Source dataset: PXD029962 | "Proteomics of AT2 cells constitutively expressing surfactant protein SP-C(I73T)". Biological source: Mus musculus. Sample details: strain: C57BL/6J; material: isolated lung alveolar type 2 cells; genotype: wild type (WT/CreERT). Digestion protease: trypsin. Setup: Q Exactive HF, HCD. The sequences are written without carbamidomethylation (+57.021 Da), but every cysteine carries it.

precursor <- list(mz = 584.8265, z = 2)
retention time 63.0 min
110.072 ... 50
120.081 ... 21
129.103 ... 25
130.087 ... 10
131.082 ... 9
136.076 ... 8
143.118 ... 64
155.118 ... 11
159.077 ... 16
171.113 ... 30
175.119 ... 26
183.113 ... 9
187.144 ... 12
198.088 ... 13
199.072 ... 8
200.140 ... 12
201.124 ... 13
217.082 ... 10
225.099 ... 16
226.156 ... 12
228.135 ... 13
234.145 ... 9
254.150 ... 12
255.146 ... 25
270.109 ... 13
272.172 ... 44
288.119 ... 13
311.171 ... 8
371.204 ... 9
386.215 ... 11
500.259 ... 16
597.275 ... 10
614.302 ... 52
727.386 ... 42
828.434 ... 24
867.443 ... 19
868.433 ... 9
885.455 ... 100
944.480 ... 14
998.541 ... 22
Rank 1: GLLGTLNNNPR [0.99]
Modified residues: none
Calculated mass: 1167.6360 Da
Mass error: +2.1 ppm
Backbone bonds with an ion: 9 of 10
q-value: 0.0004
Residues the ladder does not order: G1-L2
Interpreted peaks: 131.082 is internal GT-CO | 143.118 is a2 | 159.077 is internal GT | 171.113 is b2 | 175.119 is y1 | 200.140 is internal LN-CO | 228.135 is internal LN | 255.146 is y2-NH3 | 272.172 is y2 | 386.215 is y3 | 500.259 is y4 | 597.275 is y5-NH3 | 614.302 is y5 | 727.386 is y6 | 828.434 is y7 | 867.443 is y8-H2O | 868.433 is y8-NH3 | 885.455 is y8 | 998.541 is y9